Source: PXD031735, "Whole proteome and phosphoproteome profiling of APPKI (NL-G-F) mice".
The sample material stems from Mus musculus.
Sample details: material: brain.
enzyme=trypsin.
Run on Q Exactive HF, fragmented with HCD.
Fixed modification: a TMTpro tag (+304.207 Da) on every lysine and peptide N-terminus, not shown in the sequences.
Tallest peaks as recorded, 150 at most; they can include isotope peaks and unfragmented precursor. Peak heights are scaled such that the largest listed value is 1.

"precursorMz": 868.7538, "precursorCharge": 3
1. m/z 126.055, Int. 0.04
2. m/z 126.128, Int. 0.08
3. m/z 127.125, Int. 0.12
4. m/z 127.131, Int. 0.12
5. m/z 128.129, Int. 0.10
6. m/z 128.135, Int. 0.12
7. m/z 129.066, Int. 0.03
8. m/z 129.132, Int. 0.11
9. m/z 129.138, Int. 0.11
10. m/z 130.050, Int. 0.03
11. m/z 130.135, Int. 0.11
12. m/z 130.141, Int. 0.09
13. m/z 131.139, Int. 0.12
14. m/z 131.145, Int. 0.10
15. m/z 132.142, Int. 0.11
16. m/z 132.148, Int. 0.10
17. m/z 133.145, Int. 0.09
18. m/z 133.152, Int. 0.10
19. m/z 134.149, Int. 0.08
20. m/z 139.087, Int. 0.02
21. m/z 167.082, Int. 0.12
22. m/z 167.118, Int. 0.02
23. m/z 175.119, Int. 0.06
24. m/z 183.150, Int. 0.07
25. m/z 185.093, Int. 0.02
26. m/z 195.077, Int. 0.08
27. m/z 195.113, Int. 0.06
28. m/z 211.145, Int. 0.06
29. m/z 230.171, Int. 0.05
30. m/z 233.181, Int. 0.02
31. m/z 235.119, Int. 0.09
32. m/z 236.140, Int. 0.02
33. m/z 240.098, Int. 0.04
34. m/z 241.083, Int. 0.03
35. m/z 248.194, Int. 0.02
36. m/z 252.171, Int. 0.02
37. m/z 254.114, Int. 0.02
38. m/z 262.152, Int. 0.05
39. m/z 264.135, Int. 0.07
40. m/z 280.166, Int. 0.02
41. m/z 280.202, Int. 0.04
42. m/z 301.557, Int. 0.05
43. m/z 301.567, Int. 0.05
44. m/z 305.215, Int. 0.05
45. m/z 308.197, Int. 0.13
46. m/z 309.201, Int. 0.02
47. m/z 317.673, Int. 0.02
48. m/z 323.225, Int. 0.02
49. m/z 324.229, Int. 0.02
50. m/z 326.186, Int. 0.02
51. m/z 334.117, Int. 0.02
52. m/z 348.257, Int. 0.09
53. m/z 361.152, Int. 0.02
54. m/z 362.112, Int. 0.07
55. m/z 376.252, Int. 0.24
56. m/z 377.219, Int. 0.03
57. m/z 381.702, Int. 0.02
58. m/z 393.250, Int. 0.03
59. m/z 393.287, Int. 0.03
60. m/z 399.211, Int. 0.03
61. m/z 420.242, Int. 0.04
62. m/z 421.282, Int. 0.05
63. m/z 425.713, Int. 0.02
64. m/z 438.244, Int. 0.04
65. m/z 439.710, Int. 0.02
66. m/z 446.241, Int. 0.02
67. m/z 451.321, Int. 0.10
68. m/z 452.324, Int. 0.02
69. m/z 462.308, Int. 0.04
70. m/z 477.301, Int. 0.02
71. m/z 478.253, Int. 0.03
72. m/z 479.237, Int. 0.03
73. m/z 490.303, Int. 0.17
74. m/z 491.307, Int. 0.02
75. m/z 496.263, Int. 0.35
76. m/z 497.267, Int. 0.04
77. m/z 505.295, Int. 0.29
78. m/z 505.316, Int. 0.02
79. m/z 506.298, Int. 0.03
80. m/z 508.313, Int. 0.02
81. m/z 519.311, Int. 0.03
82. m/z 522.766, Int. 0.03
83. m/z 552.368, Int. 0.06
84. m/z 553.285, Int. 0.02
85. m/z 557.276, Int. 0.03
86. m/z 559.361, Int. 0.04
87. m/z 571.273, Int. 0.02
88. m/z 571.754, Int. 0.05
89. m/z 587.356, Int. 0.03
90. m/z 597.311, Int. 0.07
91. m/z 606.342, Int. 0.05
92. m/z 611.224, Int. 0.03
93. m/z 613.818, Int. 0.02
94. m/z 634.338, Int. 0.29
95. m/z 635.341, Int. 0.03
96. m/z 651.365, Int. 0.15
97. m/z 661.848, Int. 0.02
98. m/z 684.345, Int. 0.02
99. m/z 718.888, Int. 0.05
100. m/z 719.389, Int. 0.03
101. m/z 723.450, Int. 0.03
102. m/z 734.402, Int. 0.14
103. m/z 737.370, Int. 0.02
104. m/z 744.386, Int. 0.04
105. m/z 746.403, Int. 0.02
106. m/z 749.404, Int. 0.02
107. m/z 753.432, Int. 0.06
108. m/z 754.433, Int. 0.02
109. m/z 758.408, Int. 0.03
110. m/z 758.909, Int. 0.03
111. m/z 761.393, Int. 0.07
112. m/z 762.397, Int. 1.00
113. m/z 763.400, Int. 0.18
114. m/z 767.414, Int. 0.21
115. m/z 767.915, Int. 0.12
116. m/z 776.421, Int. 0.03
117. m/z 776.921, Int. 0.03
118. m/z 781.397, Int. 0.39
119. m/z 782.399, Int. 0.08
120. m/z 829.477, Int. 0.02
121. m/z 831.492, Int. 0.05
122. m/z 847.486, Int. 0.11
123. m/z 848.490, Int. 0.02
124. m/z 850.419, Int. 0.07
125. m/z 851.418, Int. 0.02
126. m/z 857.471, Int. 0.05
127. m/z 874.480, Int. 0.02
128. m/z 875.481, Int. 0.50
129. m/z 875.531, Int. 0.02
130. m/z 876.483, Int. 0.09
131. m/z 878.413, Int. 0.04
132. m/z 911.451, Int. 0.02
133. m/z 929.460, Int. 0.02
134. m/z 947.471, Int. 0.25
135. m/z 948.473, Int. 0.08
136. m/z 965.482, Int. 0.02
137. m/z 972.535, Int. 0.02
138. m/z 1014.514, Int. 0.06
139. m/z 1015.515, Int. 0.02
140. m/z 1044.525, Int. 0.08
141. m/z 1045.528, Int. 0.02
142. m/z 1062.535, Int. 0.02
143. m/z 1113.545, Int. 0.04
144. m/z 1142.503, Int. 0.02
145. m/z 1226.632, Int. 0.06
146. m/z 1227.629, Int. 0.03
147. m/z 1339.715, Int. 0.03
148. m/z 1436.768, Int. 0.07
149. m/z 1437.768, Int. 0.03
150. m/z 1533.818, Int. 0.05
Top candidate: AEEQLPPLLS[Phospho]PPS[Phospho]PSTPHSR, almost certain
Bond coverage: 14 of 19
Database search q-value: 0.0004
Precursor neutral mass: 2603.240 Da
What each peak is:
mz,ion
762.397,b4
875.481,b5
781.397,y7
496.263,y4
505.295,b2
634.338,b3
947.471,y9-H3PO4
376.252,b1
763.400,b4 M+1
734.402,a4
308.197,int(LPP)
131.139,tag reporter
127.131,tag reporter
127.125,tag reporter
167.082,int(PS-H2O)
128.135,tag reporter
130.135,tag reporter
132.142,tag reporter
847.486,a5
129.138,tag reporter
129.132,tag reporter
128.129,tag reporter
133.152,tag reporter
131.145,tag reporter
132.148,tag reporter
130.141,tag reporter
133.145,tag reporter
876.483,b5 M+1
235.119,int(PH)
348.257,a1
126.128,tag reporter
782.399,y7 M+1
1044.525,y10-H3PO4
948.473,y9-H3PO4 M+1
134.149,tag reporter
183.150,int(LP-CO)
850.419,y8-H3PO4
597.311,y5
362.112,int(S[Phospho]PP)
175.119,y1
195.113,int(PP)
211.145,int(LP)
571.754,y10^2
305.215,tag ion
421.282,int(LPPL)
857.471,b5-H2O
262.152,y2
606.342,a3
744.386,b4-H2O
497.267,y4 M+1
506.298,b2 M+1
635.341,b3 M+1
399.211,y3
479.237,y4-NH3
522.766,y10-H3PO4^2
478.253,y4-H2O
477.301,a2
684.345,y6
167.118,int(PP-CO)
848.490,a5 M+1
324.229,int(PLL)
972.535,b6
1142.503,y10
425.713,y8-H3PO4^2
309.201,int(LPP) M+1
1045.528,y10-H3PO4 M+1
851.418,y8-H3PO4 M+1
185.093,int(PS)